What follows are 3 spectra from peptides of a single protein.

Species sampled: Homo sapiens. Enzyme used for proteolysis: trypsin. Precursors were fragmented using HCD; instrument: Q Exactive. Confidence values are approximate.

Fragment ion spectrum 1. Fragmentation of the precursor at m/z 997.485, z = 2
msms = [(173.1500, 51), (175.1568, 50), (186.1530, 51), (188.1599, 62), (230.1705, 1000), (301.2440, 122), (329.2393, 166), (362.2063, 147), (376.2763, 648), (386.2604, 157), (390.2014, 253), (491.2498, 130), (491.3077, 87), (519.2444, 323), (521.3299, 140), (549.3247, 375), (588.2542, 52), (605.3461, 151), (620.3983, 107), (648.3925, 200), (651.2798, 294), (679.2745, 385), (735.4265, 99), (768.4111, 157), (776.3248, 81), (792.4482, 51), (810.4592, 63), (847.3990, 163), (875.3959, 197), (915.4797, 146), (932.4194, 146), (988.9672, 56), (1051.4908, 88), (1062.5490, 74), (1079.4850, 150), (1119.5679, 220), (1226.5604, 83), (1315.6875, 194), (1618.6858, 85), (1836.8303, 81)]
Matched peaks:
376.2763	y1 +K[+229.1629]
491.3077	y2 +D
605.3461	y3 +N
768.4111	y4 +Y
915.4797	y5 +F
1062.5490	y6 +F
1119.5679	y7 +G
1315.6875	y9 +PV
390.2014	b1 +[+229.1629]-C[+57.0215]
519.2444	b2 +E
679.2745	b3 +C[+57.0215]
776.3248	b4 +P
875.3959	b5 +V
932.4194	b6 +G
1079.4850	b7 +F
1226.5604	b8 +F
1618.6858	b11 +YND
362.2063	a1
491.2498	a2
651.2798	a3
847.3990	a5
1051.4908	a7
988.9672	precursor-17^2+
230.1705	intact tag
Best hit: [+229.1629]-C[+57.0215]EC[+57.0215]PVGFFYNDK[+229.1629]
Assignment confidence: 99%

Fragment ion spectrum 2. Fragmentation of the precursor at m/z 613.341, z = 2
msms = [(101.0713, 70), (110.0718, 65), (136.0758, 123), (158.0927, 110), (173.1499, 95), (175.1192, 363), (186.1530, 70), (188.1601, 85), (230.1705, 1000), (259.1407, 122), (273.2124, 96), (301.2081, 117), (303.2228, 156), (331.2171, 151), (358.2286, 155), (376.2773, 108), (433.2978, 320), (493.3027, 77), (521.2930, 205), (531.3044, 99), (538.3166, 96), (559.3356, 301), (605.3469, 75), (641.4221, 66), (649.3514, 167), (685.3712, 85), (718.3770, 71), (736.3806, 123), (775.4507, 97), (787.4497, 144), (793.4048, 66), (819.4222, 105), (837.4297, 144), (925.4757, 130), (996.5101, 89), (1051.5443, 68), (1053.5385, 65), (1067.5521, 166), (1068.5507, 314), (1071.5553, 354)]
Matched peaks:
175.1192	y1 +R
925.4757	y8
301.2081	b1 +[+229.1629]-A
358.2286	b2 +G
521.2930	b3 +Y
649.3514	b4 +Q
736.3806	b5 +S
837.4297	b6 +T
158.0927	y1-17
259.1407	y2-17
718.3770	b5-18
819.4222	b6-18
273.2124	a1
493.3027	a3
101.0713	immonium Q
136.0758	immonium Y
230.1705	intact tag
Best hit: [+229.1629]-AGYQSTLTR
Assignment confidence: 99%

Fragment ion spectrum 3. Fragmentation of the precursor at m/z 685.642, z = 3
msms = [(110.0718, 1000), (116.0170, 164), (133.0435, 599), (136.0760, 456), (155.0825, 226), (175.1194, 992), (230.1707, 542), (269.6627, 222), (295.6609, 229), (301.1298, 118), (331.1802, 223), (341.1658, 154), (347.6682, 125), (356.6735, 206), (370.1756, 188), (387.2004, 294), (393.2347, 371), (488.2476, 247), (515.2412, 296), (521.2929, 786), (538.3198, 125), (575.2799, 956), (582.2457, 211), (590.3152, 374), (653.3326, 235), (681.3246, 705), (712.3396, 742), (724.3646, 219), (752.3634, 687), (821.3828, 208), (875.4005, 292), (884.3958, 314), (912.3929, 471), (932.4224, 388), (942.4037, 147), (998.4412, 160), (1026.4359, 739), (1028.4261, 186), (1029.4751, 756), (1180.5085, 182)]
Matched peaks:
175.1194	y1 +R
387.2004	y3 +PD
488.2476	y4 +T
575.2799	y5 +S
712.3396	y6 +H
356.6735	y6^2+
875.4005	y7 +Y
932.4224	y8 +G
1029.4751	y9 +P
515.2412	y9^2+
393.2347	b1 +[+229.1629]-Y
521.2929	b2 +Q
681.3246	b3 +C[+57.0215]
752.3634	b4 +A
912.3929	b5 +C[+57.0215]
1026.4359	b6 +N
1180.5085	b8 +PG
370.1756	y3-17
347.6682	y6-18^2+
653.3326	a3
724.3646	a4
884.3958	a5
998.4412	a6
155.0825	internal PG
301.1298	internal YH
110.0718	immonium H
133.0435	immonium C(cam)
136.0760	immonium Y
230.1707	intact tag
Best hit: [+229.1629]-YQC[+57.0215]AC[+57.0215]NPGYHSTPDR
Assignment confidence: 99%

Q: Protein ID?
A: Fibrillin-1 (FBN1, P35555).